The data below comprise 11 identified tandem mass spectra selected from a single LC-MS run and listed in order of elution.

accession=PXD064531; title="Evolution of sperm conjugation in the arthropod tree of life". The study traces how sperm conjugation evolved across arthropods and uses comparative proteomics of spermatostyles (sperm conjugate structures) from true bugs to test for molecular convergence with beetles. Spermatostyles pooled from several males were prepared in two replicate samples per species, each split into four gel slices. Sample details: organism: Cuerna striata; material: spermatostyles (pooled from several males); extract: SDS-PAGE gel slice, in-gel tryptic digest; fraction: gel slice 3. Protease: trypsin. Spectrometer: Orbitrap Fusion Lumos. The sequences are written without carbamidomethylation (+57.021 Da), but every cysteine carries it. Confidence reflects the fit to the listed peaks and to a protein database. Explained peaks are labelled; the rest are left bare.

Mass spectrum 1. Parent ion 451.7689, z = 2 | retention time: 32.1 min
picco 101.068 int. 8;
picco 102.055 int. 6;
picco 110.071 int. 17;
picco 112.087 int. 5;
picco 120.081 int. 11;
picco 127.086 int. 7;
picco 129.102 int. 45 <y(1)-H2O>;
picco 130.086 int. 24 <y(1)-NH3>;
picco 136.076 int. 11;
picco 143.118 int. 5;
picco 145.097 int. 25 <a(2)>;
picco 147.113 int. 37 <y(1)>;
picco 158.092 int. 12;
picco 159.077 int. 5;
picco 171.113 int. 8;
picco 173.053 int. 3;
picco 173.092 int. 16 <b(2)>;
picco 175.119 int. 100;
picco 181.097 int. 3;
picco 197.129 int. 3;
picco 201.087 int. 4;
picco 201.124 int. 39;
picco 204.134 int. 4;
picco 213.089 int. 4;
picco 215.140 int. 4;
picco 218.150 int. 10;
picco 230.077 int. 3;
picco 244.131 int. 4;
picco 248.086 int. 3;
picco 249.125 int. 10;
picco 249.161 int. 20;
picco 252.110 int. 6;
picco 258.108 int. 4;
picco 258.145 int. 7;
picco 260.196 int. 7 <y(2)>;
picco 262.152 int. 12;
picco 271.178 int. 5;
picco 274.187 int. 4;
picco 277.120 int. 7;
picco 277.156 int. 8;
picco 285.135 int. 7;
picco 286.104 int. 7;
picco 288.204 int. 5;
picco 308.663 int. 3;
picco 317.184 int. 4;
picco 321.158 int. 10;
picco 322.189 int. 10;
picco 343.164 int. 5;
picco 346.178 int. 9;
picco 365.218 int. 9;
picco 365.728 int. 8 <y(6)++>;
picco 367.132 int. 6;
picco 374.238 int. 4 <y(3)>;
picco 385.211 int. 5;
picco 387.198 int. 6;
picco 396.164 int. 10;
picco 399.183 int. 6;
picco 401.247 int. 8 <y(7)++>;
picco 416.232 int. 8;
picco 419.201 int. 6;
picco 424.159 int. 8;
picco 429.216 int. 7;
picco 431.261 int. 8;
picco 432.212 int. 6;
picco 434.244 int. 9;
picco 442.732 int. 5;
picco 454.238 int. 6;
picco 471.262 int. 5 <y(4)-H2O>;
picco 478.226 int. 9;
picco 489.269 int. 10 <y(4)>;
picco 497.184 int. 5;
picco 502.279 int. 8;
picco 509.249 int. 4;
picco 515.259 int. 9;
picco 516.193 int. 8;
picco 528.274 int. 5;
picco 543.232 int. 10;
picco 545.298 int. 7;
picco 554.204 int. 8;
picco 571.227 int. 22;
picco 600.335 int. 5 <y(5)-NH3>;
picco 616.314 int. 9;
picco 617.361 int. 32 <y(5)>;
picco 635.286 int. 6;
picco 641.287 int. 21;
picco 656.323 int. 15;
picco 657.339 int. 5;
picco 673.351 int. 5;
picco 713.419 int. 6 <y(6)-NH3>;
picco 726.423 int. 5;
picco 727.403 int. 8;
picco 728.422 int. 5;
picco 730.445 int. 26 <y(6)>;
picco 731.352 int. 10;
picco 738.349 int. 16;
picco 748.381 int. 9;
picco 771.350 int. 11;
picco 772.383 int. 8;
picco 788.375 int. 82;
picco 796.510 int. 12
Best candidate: TALKDNLK (confident)
Mods: none
Matched intensity: 23%
Bond coverage: 7 of 7
Source protein: Aspartate aminotransferase (g.38566, A0A1B6EUV7)

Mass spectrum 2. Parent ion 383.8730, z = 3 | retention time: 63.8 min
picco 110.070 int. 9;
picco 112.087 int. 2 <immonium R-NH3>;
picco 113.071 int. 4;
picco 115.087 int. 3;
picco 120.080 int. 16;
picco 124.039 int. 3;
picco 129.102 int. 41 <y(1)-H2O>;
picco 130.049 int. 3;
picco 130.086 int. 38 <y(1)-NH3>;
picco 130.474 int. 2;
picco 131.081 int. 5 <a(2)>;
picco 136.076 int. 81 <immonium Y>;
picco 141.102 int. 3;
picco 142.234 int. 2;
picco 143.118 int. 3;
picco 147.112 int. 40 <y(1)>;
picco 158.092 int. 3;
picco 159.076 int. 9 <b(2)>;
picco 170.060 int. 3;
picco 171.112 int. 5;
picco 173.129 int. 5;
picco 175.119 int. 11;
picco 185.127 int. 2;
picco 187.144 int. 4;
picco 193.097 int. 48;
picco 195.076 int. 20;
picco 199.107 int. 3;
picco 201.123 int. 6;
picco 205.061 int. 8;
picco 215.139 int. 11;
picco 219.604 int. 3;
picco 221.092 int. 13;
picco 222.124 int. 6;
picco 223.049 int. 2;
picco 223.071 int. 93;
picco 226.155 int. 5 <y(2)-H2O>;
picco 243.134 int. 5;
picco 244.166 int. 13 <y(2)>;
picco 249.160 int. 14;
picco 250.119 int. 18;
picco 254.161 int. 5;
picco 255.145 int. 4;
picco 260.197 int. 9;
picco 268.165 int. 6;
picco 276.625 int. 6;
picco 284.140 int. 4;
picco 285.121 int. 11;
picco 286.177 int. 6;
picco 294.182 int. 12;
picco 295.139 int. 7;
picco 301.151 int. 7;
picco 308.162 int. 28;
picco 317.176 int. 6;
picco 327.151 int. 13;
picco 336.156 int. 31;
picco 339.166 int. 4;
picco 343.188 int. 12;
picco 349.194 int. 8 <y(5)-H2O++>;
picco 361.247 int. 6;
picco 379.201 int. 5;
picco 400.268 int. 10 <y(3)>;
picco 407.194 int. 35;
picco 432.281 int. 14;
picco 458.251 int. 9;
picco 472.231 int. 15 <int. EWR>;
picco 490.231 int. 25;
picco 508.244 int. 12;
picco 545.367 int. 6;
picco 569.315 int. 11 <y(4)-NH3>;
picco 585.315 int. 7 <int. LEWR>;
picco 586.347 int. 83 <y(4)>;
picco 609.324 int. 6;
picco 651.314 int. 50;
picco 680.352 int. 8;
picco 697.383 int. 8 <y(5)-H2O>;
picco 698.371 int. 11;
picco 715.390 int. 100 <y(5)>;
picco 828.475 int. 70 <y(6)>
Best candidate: TGYLEWRPK (confident)
Mods: none
Matched intensity: 44%
Bond coverage: 7 of 8
Source protein: Uncharacterized protein (g.33079, A0A1B6FCI9)

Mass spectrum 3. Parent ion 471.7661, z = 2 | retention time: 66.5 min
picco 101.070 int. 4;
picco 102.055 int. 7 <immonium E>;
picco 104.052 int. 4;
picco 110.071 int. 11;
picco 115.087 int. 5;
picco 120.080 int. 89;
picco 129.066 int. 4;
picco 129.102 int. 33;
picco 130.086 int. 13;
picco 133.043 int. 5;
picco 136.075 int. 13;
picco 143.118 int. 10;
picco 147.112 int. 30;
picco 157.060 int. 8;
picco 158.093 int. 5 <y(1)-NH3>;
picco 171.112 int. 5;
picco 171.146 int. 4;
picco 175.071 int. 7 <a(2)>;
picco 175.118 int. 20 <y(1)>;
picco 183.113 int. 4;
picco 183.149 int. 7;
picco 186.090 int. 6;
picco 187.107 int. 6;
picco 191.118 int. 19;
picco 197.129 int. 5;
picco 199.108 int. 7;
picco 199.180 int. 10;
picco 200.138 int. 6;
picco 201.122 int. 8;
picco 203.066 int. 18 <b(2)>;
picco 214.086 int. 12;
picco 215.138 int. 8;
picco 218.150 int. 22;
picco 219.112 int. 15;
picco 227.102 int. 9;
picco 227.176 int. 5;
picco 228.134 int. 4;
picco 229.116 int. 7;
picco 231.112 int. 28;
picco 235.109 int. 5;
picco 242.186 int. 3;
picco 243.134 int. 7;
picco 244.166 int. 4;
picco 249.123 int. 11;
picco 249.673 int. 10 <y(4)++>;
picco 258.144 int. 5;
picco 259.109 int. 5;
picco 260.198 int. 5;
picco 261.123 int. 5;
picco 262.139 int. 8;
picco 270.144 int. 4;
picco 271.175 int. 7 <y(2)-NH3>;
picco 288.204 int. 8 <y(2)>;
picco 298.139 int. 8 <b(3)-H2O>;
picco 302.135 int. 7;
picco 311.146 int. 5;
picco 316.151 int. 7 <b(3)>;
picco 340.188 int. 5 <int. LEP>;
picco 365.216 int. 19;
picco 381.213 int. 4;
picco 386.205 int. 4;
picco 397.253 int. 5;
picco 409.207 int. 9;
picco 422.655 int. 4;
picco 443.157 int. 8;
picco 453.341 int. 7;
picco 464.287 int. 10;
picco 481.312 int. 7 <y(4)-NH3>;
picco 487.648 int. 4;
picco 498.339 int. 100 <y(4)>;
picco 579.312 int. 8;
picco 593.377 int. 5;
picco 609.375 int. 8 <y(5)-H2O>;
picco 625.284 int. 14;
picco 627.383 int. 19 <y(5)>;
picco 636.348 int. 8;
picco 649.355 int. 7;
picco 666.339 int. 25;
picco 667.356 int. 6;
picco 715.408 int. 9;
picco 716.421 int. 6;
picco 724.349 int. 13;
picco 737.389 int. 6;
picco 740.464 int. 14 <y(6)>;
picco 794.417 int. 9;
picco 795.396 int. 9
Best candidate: SDLEPLIR (fairly confident)
Mods: none
Matched intensity: 26%
Bond coverage: 5 of 7
Source protein: T-complex protein 1 subunit epsilon (g.34502, A0A1B6GHV6)

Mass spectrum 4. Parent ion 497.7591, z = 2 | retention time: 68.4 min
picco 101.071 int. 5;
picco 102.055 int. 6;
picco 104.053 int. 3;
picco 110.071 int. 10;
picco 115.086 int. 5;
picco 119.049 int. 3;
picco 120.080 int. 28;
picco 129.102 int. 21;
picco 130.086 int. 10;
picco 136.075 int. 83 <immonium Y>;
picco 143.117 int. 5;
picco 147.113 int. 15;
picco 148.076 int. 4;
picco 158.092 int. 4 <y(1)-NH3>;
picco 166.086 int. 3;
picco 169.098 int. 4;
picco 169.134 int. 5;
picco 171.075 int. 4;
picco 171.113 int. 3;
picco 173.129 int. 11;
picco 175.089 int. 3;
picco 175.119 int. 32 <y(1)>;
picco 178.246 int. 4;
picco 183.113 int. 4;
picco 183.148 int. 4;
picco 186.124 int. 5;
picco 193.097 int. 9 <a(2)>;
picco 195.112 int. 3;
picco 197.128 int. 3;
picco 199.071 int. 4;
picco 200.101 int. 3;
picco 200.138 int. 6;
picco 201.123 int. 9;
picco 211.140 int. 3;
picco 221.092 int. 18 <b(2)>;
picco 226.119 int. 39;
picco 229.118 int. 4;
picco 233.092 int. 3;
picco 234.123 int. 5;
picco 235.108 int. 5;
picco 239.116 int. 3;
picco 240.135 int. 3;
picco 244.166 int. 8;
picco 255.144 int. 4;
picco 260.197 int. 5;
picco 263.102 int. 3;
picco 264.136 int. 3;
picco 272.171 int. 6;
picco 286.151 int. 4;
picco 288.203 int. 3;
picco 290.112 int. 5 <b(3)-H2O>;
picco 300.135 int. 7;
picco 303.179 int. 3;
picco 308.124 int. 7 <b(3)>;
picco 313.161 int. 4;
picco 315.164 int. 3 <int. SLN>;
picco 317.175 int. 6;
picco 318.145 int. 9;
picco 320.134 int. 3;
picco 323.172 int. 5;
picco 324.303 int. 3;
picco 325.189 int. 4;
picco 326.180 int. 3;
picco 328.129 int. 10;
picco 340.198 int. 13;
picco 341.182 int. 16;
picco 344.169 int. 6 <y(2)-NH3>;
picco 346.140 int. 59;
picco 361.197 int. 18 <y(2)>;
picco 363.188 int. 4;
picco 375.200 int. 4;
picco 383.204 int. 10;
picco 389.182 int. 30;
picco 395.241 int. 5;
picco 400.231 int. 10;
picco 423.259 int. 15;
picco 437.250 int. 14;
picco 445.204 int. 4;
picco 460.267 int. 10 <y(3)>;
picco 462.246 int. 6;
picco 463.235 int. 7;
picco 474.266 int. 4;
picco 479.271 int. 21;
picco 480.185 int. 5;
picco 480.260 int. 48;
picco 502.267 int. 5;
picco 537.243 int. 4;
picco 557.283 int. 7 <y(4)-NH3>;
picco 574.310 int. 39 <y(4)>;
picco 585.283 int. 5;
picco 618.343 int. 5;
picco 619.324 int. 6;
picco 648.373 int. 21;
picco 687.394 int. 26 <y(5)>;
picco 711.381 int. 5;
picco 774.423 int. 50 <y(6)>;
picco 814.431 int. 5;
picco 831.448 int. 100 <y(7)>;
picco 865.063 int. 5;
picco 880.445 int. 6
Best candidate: YGSLNVWR (confident)
Mods: none
Matched intensity: 38%
Bond coverage: 7 of 7

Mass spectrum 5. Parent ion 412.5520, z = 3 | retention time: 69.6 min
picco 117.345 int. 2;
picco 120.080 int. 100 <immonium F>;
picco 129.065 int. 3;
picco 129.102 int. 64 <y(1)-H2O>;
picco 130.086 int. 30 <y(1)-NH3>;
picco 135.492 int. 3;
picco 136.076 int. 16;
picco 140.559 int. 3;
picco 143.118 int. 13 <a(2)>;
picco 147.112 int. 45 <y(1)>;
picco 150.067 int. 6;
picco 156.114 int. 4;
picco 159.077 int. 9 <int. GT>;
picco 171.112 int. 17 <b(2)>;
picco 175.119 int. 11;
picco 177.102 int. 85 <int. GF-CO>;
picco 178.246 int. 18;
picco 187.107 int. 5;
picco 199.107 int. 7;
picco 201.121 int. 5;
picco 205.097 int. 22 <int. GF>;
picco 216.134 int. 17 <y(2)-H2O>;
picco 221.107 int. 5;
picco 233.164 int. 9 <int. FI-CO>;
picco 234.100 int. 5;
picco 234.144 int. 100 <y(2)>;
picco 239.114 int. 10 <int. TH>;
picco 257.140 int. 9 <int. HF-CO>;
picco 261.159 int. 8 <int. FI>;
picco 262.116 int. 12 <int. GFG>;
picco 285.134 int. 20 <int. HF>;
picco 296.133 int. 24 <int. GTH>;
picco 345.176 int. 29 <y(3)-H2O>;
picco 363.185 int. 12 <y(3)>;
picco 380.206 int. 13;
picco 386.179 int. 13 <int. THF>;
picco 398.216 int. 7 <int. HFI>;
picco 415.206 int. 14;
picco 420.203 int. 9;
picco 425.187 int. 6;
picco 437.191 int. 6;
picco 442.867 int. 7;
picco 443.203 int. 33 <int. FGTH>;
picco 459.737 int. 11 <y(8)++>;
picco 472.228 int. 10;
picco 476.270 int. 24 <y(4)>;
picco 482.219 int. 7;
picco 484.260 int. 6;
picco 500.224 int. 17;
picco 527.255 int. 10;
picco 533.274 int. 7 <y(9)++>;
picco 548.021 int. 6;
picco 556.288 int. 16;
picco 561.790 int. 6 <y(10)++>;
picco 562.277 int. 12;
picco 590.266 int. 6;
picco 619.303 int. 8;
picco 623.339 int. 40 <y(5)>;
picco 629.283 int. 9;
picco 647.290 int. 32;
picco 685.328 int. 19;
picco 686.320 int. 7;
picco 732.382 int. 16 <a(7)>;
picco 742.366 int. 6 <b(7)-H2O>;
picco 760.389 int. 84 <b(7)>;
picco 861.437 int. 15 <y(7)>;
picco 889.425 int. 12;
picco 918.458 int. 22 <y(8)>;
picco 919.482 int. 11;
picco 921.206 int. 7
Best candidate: IGFGTHFIESK (confident)
Mods: none
Matched intensity: 73%
Bond coverage: 9 of 10
Source protein: 3-hydroxyisobutyryl-CoA hydrolase, mitochondrial (g.31990, A0A1B6H0K1)

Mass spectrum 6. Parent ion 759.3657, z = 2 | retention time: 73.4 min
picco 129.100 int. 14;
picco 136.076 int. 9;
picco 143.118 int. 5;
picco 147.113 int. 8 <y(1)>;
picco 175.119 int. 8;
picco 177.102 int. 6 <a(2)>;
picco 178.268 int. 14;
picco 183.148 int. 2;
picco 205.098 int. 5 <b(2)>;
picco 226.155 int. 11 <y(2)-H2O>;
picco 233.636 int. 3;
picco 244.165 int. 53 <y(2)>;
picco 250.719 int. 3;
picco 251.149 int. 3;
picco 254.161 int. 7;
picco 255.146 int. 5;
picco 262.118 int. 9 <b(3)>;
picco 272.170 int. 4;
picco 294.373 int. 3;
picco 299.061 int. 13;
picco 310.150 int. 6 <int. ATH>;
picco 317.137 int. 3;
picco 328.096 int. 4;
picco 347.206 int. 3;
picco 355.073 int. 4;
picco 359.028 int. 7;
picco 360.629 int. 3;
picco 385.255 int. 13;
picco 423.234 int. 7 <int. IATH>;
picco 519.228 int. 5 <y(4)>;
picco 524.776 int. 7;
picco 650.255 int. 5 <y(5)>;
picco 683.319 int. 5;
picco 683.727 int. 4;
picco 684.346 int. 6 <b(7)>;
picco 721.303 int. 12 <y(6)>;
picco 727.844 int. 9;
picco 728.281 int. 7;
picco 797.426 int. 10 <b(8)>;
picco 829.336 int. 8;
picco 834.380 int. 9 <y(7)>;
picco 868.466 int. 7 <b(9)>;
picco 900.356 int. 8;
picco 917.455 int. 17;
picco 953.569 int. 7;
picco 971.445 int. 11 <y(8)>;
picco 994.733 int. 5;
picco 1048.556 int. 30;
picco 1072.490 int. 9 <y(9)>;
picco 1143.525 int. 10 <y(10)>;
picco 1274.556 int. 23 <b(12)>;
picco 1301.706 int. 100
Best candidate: GFGIATHLAMCDPK (confident)
Mods: only the fixed ones
Matched intensity: 39%
Bond coverage: 11 of 13
Source protein: Uncharacterized protein (g.4972, A0A1B6FLB9)

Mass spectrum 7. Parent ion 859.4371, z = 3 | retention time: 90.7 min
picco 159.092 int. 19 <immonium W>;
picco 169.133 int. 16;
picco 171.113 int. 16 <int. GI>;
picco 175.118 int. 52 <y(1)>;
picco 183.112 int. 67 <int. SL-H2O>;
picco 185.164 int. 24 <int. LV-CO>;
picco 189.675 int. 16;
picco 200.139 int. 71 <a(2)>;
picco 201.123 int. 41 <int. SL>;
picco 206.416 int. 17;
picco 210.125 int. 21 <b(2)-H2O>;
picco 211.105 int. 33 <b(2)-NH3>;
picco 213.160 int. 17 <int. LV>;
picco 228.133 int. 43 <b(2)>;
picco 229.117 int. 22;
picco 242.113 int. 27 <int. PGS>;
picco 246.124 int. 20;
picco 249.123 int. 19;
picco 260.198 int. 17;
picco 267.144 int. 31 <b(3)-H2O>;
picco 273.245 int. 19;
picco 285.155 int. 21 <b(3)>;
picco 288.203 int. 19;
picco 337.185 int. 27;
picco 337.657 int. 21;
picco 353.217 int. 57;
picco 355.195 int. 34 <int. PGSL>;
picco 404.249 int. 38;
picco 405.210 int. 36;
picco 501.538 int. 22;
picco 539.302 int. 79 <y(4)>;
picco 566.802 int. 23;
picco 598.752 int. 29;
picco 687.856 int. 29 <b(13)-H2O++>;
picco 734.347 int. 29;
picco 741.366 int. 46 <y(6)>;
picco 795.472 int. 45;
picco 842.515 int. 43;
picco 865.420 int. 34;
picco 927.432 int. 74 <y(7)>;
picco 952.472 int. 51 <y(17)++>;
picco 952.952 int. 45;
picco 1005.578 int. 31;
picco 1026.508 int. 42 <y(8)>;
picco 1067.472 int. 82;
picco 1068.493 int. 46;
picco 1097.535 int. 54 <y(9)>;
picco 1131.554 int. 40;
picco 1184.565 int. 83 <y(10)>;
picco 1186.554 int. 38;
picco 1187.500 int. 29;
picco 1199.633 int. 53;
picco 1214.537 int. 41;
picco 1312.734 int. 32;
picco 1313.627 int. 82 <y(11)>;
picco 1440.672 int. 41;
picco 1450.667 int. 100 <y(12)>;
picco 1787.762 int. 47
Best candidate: QVGIQFPGSLVHESAVWSDVHQR (confident)
Mods: none
Matched intensity: 51%
Bond coverage: 12 of 22
Likely co-fragmented peptide: VRDSFEFGEFVGSIK/2 at m/z 858.93, with y(2) 260.198, y(4) 404.249, b(6) 734.347, b(9) 1067.472, b(10) 1214.537

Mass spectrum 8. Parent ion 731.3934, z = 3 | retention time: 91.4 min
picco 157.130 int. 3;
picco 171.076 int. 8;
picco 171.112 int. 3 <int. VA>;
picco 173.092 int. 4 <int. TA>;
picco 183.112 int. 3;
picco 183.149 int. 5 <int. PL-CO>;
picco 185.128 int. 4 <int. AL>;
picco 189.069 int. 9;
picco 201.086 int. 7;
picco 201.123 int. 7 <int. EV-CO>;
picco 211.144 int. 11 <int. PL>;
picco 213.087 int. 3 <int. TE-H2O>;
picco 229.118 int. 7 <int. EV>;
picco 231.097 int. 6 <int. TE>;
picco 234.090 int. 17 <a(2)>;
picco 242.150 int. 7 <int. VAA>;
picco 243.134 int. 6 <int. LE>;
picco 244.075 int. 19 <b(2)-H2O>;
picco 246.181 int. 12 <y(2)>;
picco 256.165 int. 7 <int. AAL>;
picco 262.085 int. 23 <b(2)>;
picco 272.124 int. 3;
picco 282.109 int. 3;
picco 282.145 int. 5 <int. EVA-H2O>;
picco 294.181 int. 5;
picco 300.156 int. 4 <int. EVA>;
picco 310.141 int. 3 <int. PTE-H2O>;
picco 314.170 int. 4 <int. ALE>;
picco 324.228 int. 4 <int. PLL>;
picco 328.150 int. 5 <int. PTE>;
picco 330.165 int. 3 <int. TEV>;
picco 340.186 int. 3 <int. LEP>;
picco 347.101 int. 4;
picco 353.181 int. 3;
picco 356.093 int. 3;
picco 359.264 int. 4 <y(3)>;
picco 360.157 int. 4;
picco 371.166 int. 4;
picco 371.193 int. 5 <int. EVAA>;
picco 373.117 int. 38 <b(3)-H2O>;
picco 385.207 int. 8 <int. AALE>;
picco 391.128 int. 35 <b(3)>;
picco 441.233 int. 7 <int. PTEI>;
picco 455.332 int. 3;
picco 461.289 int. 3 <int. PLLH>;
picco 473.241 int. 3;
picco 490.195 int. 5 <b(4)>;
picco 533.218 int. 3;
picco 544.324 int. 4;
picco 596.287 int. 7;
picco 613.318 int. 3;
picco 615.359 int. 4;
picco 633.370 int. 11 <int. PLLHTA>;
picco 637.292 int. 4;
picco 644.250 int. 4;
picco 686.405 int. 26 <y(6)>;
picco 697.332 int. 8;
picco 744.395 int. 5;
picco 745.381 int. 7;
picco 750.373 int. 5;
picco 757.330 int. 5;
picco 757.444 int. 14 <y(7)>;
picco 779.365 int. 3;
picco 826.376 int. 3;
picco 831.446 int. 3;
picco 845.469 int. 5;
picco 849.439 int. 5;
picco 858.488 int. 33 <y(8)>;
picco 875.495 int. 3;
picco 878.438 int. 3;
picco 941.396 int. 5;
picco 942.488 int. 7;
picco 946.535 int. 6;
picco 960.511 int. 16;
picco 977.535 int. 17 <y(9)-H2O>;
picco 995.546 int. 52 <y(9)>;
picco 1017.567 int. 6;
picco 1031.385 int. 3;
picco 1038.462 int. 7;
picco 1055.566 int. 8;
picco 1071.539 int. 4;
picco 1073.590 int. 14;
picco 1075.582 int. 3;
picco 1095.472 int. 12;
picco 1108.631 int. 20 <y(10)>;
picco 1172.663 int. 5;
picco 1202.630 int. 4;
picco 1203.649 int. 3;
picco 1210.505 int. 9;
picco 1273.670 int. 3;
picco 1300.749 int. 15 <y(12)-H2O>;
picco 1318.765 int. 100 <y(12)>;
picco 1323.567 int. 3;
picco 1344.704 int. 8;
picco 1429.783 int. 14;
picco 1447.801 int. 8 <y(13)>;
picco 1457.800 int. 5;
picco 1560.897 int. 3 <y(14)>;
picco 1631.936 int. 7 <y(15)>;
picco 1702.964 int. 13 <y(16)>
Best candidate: CTEVAALEPLLHTAPTEIVK (confident)
Mods: only the fixed ones
Matched intensity: 67%
Bond coverage: 14 of 19
Source protein: Sperm-associated antigen 6 (g.19714, A0A1B6F7E2)
Likely co-fragmented peptide: AEAEDQLILDGPDETGNMFK/3 at m/z 731.67, with b(2) 201.086, b(3) 272.124, y(2) 294.181, y(5) 596.287, b(6) 644.250, y(6) 697.332, b(7) 757.330, y(7) 826.376, y(8) 941.396, y(10) 1095.472, y(11) 1210.505

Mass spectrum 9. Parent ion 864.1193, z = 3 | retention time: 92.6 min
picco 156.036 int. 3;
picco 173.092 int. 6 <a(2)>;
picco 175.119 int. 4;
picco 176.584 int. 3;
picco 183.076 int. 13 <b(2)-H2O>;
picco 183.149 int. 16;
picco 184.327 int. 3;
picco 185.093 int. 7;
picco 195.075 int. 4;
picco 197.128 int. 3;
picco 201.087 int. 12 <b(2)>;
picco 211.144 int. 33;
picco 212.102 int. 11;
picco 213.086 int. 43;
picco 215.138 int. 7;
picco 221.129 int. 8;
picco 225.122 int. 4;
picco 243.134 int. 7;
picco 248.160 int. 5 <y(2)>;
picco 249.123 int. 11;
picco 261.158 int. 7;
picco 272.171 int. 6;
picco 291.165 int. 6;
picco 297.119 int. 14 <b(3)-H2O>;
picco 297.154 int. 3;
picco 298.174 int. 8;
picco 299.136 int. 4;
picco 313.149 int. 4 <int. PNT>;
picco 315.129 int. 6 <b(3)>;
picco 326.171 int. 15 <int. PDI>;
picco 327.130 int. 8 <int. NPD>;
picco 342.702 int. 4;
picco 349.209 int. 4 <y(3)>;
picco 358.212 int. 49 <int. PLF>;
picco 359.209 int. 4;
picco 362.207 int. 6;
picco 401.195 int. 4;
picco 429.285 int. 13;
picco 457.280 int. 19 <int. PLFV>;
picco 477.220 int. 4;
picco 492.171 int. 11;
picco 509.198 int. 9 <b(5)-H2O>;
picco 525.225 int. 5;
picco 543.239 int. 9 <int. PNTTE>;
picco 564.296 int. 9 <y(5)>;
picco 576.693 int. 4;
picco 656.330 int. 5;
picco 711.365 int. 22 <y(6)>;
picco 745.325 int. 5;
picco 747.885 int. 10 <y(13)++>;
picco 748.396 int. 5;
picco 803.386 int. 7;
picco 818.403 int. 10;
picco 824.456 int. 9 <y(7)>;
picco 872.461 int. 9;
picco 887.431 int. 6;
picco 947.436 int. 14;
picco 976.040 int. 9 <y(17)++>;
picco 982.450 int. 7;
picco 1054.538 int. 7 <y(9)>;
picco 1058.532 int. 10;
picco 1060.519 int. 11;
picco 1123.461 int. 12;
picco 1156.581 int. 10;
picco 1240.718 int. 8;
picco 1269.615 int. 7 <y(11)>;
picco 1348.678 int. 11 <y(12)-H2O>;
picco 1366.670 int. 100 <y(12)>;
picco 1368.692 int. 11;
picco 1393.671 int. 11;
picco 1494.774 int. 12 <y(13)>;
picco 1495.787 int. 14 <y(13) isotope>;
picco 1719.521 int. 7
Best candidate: EANPDIPLFVKPNTTEIFNTTTK (confident)
Mods: none
Matched intensity: 49%
Bond coverage: 12 of 22
Source protein: Hcy-binding domain-containing protein (g.17143, A0A1B6GB51)

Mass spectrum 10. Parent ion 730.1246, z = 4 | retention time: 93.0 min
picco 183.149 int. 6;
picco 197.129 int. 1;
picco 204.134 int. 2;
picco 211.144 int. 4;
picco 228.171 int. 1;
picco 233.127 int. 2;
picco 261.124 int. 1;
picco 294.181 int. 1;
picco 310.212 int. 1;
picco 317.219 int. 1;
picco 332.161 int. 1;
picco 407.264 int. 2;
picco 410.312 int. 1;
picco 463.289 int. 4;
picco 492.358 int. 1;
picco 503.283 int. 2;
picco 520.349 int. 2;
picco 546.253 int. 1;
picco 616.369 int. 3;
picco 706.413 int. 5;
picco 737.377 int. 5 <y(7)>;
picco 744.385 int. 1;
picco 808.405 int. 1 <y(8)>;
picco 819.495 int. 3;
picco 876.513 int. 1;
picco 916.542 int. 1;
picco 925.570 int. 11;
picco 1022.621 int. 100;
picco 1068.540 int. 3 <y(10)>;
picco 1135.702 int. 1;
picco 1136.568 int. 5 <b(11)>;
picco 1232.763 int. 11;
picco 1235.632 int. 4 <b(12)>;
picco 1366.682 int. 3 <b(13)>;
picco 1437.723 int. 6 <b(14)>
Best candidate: KGDGVIINHSDVMALEGLPYAPAYSATK (fairly confident)
Mods: none
Matched intensity: 13%
Bond coverage: 7 of 27
Likely co-fragmented peptide: KVPLPPVLLGELGK/2 at m/z 730.47, with y(2) 204.134, b(2) 228.171, y(3) 317.219, y(5) 503.283, y(6) 616.369, y(9) 925.570, y(10) 1022.621, y(11) 1135.702, y(12) 1232.763

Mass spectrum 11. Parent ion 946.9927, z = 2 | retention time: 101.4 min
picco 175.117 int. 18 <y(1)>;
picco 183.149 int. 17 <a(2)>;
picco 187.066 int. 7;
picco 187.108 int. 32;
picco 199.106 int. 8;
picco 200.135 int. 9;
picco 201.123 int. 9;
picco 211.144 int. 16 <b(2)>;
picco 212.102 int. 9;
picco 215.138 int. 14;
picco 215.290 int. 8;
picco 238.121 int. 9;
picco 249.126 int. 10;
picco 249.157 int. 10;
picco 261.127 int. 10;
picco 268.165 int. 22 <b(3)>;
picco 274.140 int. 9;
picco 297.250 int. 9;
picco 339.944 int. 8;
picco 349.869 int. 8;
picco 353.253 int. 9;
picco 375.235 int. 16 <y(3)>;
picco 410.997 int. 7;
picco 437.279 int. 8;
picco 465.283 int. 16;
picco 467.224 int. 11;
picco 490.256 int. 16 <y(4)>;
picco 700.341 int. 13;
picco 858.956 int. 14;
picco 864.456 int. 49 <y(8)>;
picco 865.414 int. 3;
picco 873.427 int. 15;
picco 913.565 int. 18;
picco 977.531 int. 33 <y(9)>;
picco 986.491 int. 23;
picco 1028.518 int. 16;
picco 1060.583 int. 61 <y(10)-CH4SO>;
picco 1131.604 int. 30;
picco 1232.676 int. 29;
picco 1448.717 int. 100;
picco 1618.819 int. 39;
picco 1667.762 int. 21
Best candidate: LPGISETAM(+15.99)IFAGVDVTR (fairly confident)
Mods: oxidation on M9
Matched intensity: 32%
Bond coverage: 7 of 17